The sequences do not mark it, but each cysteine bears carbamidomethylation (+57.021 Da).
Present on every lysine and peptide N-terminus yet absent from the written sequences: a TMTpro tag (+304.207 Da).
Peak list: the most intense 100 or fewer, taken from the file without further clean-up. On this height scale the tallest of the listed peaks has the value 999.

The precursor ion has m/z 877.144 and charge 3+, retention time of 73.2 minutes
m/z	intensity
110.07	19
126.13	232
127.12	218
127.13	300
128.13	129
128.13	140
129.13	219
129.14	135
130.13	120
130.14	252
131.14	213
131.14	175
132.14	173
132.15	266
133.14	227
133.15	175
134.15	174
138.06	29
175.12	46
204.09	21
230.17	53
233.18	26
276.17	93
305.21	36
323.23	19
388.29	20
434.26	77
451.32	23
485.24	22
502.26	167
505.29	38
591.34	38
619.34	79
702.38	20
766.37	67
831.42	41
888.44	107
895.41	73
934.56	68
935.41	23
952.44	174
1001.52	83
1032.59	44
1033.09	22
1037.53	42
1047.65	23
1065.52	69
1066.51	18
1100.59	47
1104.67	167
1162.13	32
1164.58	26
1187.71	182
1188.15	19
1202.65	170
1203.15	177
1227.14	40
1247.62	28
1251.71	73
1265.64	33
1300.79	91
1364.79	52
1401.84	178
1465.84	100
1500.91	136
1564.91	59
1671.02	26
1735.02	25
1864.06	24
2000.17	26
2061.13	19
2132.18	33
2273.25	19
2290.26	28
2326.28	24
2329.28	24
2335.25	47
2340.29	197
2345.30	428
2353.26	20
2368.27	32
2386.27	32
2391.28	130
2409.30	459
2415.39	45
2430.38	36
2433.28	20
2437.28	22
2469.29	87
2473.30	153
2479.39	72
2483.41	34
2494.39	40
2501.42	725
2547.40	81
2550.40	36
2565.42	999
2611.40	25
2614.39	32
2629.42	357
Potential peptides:
* EANM(ox)EGIVTIM(ox)GLKPETR (99%)
Molecular formula: C100[13C]14H195N25[15N]4O36S2 | Theoretical neutral mass: 2628.4112 Da | Intensity explained: 58% | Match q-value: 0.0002 | Source protein: Neural cell adhesion molecule 1 (Ncam1, P13596) | Organism: Rattus norvegicus
Peaks accounted for: 2629.42 p, 127.13 reporter, 132.15 reporter, 130.14 reporter, 126.13 reporter, 133.14 reporter, 129.13 reporter, 127.12 reporter, 131.14 reporter, 1187.71 y8-64, 1401.84 y10-64, 133.15 reporter, 131.14 reporter, 134.15 reporter, 952.44 b6, 132.14 reporter, 1104.67 y7, 502.26 y4, 128.13 reporter, 1500.91 y11-64, 129.14 reporter, 128.13 reporter, 130.13 reporter, 888.44 b6-64, 1465.84 y10, 276.17 y2, 1300.79 y9-64, 1001.52 b7-64, 619.34 b3, 434.26 b1, 895.41 b5, 1251.71 y8, 1065.52 b7, 934.56 y5, 766.37 b4, 1564.91 y11, 1364.79 y9, 1100.59 b8-64, 175.12 y1, 1037.53 a7, 831.42 b5-64, 505.29 b2, 591.34 a3, 305.21 tag ion, 2132.18 y17-64, 1265.64 b9, 2290.26 b16-64, 1247.62 b9-18, 1671.02 y13-64, 1735.02 y13, 1864.06 y14, 1047.65 y6, 935.41 b6-17, 485.24 y4-17, 2437.28 b17-18, 702.38 b4-64, 2061.13 y16-64

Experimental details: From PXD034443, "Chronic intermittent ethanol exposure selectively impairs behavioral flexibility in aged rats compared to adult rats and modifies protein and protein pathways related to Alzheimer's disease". The biological source of the sample is Rattus norvegicus. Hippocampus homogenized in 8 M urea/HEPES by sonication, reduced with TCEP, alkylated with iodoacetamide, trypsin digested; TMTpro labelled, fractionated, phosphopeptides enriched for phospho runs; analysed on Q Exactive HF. Recorded for this sample: material: hippocampus; time: young adult (8 weeks old at start); tmt mix: ethanol gavage and water gavage rats; fraction: 1. The peptides result from digestion with trypsin. Measurements were performed with Q Exactive HF as the instrument.